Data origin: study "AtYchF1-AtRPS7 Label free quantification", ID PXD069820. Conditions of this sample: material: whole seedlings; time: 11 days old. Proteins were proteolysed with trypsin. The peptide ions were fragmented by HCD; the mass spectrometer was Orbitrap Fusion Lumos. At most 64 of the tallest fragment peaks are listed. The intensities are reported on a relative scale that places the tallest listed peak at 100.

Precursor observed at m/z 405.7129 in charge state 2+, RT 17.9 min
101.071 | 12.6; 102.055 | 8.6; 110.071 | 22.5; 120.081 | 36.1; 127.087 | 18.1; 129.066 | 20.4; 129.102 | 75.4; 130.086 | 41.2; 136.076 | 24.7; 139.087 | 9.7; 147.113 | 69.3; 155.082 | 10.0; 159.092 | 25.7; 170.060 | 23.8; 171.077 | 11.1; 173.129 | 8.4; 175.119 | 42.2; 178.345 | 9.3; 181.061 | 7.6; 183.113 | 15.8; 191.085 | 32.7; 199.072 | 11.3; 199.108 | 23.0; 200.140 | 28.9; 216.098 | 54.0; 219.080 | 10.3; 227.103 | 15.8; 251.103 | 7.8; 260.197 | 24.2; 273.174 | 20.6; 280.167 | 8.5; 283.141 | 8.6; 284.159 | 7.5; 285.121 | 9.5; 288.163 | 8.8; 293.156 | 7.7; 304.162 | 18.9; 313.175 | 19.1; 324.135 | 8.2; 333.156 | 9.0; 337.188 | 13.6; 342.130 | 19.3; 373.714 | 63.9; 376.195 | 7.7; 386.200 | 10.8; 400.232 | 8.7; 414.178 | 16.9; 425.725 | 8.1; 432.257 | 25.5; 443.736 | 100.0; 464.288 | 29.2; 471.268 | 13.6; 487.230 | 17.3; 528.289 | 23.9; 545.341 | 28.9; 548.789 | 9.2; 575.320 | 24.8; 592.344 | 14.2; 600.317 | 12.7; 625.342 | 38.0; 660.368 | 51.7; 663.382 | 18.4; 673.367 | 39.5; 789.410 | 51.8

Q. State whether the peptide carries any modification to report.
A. Yes, the peptide has oxidation on M1.

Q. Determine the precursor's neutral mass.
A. With 1.00728 as the proton mass, (m/z − 1.00728) × 2 = 809.411 Da.

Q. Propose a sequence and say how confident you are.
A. M[Oxidation]AQGFLK
Match confidence: very strong, 99%
Competing matches: n/a

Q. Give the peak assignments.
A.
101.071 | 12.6 [immonium Q]; 102.055 | 8.6 [n/a]; 110.071 | 22.5 [n/a]; 120.081 | 36.1 [immonium F]; 127.087 | 18.1 [n/a]; 129.066 | 20.4 [n/a]; 129.102 | 75.4 [y(1)-H2O]; 130.086 | 41.2 [y(1)-NH3]; 136.076 | 24.7 [n/a]; 139.087 | 9.7 [n/a]; 147.113 | 69.3 [y(1)]; 155.082 | 10.0 [b(2)-CH4SO]; 159.092 | 25.7 [n/a]; 170.060 | 23.8 [n/a]; 171.077 | 11.1 [n/a]; 173.129 | 8.4 [n/a]; 175.119 | 42.2 [n/a]; 178.345 | 9.3 [n/a]; 181.061 | 7.6 [n/a]; 183.113 | 15.8 [n/a]; 191.085 | 32.7 [a(2)]; 199.072 | 11.3 [n/a]; 199.108 | 23.0 [n/a]; 200.140 | 28.9 [n/a]; 216.098 | 54.0 [n/a]; 219.080 | 10.3 [b(2)]; 227.103 | 15.8 [n/a]; 251.103 | 7.8 [n/a]; 260.197 | 24.2 [y(2)]; 273.174 | 20.6 [n/a]; 280.167 | 8.5 [n/a]; 283.141 | 8.6 [b(3)-CH4SO]; 284.159 | 7.5 [n/a]; 285.121 | 9.5 [n/a]; 288.163 | 8.8 [y(5)-NH3 2+]; 293.156 | 7.7 [n/a]; 304.162 | 18.9 [n/a]; 313.175 | 19.1 [n/a]; 324.135 | 8.2 [n/a]; 333.156 | 9.0 [internal QGF]; 337.188 | 13.6 [n/a]; 342.130 | 19.3 [n/a]; 373.714 | 63.9 [p-CH4SO 2+]; 376.195 | 7.7 [n/a]; 386.200 | 10.8 [n/a]; 400.232 | 8.7 [n/a]; 414.178 | 16.9 [n/a]; 425.725 | 8.1 [n/a]; 432.257 | 25.5 [n/a]; 443.736 | 100.0 [n/a]; 464.288 | 29.2 [y(4)]; 471.268 | 13.6 [n/a]; 487.230 | 17.3 [b(5)-CH4SO]; 528.289 | 23.9 [n/a]; 545.341 | 28.9 [n/a]; 548.789 | 9.2 [n/a]; 575.320 | 24.8 [y(5)-NH3]; 592.344 | 14.2 [y(5)]; 600.317 | 12.7 [b(6)-CH4SO]; 625.342 | 38.0 [n/a]; 660.368 | 51.7 [n/a]; 663.382 | 18.4 [y(6)]; 673.367 | 39.5 [n/a]; 789.410 | 51.8 [n/a]
Likely also present: TNLPEDLKER (3+), giving 175.119 y(1) | 216.098 b(2) | 304.162 y(2) | 432.257 y(3) | 545.341 y(4) | 660.368 y(5) | 789.410 y(6)